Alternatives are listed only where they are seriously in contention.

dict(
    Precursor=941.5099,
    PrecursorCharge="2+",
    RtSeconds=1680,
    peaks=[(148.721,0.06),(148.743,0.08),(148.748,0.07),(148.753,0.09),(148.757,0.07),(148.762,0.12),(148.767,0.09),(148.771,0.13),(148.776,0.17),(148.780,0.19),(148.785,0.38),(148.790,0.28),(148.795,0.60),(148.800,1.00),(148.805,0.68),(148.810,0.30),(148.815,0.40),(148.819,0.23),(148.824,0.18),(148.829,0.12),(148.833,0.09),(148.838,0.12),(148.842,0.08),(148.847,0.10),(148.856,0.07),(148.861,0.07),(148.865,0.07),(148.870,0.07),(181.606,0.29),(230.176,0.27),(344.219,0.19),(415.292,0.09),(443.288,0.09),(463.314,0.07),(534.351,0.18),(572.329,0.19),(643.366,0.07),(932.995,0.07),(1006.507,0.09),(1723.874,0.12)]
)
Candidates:
1) [TMT6plex]-NVEASFELNDASK[TMT6plex], 90%
PTMs: a TMT 6/10/11-plex tag on the N-terminus and a TMT 6/10/11-plex tag on K13
Molecular formula: C76[13C]8H134N18[15N]2O28
Mass error: +8.9 ppm
Backbone bonds with an ion: 7 of 12
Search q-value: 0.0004
Source protein: Nucleotide-binding protein YajQ (yajQ, P0A8E9)
Neutral mass: 1881.005 Da
Order taken from the database: S5-E7, L8-D10, S12-K13
Peak assignments: y2 (463.314), y3 (534.351), b1 (344.219), b2 (443.288), b3 (572.329), b4 (643.366), b7 (1006.507), a2 (415.292), p-NH3++ (932.995)

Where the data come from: The sample was obtained from Escherichia coli. Digestion protease: trypsin. The measurements used Orbitrap Fusion as the mass spectrometer and HCD for fragmentation.